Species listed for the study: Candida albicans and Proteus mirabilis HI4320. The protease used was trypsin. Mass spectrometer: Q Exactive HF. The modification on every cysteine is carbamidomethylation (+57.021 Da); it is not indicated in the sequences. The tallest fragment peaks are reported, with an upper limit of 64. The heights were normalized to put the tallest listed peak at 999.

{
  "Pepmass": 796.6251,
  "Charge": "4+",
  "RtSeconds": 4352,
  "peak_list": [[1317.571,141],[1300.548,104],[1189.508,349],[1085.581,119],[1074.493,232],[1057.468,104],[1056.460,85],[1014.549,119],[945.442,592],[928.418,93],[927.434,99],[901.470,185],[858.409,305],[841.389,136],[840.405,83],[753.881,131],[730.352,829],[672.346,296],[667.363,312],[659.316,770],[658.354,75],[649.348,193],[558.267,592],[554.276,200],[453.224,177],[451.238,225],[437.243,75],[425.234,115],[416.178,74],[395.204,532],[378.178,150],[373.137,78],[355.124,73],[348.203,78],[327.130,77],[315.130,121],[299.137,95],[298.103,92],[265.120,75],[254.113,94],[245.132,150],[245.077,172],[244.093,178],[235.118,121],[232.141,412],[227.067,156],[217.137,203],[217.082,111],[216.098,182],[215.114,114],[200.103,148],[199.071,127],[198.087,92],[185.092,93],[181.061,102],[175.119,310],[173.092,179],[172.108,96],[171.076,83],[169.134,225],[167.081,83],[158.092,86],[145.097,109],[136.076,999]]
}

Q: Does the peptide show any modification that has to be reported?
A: Negative.

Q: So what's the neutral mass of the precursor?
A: With 1.00728 as the proton mass, (m/z − 1.00728) × 4 = 3182.471 Da.

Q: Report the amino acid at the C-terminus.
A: Arginine (R).

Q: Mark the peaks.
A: 175.119 y1; 232.141 y2; 395.204 y3; 558.267 y4; 659.316 y5; 730.352 y6; 858.409 y7; 945.442 y8; 1074.493 y9; 1189.508 y10; 1317.571 y11; 245.132 b2; 453.224 b4; 554.276 b5; 667.363 b6; 901.470 b8; 451.238 b8^2; 1014.549 b9; 1085.581 b10; 672.346 b13^2; 753.881 b14^2; 158.092 y1-NH3; 215.114 y2-NH3; 378.178 y3-NH3; 840.405 y7-H2O; 841.389 y7-NH3; 927.434 y8-H2O; 928.418 y8-NH3; 1057.468 y9-NH3; 1300.548 y11-NH3; 649.348 b6-H2O; 217.137 a2; 425.234 a4; 145.097 int(TA-CO); 172.108 int(AQ-CO); 173.092 int(TA); 198.087 int(SQ-H2O); 199.071 int(ES-H2O); 200.103 int(AQ); 216.098 int(SQ); 217.082 int(ES); 227.067 int(DE-H2O); 235.118 int(PH); 244.093 int(QD); 245.077 int(DE); 265.120 int(TY); 315.130 int(AQD); 348.203 int(LPH); 355.124 int(QDE-H2O); 373.137 int(QDE); 416.178 int(TAQD); 136.076 imm(Y)

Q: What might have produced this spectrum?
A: LMAHTLPHIASGNYSTTAQDESQATYYGR
How sure: 99%
Close rivals: -

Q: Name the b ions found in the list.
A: b2, b4, b5, b6, b8, b9, b10, b13 and b14.

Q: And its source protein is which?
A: Bifunctional polymyxin resistance protein ArnA (arnA, B4ETL7, Proteus mirabilis), residues 172 to 200.